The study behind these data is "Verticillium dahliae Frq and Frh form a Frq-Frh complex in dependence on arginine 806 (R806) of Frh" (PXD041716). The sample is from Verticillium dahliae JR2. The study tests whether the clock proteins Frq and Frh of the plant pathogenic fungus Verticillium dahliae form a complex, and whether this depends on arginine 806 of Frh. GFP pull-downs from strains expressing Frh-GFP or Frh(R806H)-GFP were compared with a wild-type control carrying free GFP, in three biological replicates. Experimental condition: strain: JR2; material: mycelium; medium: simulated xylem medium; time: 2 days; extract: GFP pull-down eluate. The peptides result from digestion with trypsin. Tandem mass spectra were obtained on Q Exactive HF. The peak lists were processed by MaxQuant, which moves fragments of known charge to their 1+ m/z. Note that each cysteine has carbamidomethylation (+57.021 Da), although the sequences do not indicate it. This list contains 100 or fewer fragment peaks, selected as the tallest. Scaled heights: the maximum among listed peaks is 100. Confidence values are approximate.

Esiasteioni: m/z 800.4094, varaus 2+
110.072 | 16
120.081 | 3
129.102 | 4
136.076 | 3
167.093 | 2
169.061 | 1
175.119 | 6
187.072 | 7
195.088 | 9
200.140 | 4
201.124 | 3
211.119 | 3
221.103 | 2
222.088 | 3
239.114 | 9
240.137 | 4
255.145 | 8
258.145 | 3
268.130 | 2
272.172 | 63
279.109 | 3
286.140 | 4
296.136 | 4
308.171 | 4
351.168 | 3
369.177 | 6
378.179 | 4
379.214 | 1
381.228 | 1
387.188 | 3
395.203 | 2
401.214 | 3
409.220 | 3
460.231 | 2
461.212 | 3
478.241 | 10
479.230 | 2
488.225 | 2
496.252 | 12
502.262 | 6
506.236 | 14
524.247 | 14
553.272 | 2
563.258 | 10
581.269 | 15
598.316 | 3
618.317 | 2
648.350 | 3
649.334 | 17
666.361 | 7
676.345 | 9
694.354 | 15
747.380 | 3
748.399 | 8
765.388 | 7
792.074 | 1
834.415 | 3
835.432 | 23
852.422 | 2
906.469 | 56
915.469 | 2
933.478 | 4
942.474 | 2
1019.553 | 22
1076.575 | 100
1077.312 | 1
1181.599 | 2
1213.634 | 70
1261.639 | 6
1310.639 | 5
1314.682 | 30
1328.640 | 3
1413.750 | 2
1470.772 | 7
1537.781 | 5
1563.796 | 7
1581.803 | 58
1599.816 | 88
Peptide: EGVTHGIASVFTEPR
Estimated confidence: 99%
Modifications: none
Elemental formula: C70H110N20O23
Error: -0.6 ppm
Matched intensity: 84%
Observed mass: 1598.804 Da
Peak identities: 110.072: imm. H | 120.081: imm. F | 167.093: internal-HG-CO | 169.061: b2-H2O | 175.119: y1 | 187.072: b2 | 195.088: internal-HG | 201.124: internal-VT | 211.119: internal-TH-CO | 221.103: internal-TH-H2O | 239.114: internal-TH | 255.145: y2-NH3 | 258.145: a3 | 268.130: b3-H2O | 272.172: y2 | 286.140: b3 | 296.136: internal-THG | 308.171: internal-HGI | 369.177: b4-H2O | 387.188: b4 | 395.203: internal-GVTH | 401.214: y3 | 409.220: internal-THGI | 496.252: a5 | 502.262: y4 | 506.236: b5-H2O | 524.247: b5 | 553.272: a6 | 563.258: b6-H2O | 581.269: b6 | 598.316: y11-H2O²⁺ | 649.334: y5 | 666.361: a7 | 676.345: b7-H2O | 694.354: b7 | 747.380: b8-H2O | 748.399: y6 | 765.388: b8 | 834.415: b9-H2O | 835.432: y7 | 852.422: b9 | 906.469: y8 | 933.478: b10-H2O | 1019.553: y9 | 1076.575: y10 | 1181.599: b12-H2O | 1213.634: y11 | 1310.639: b13-H2O | 1314.682: y12 | 1328.640: b13 | 1413.750: y13 | 1470.772: y14 | 1599.816: precursor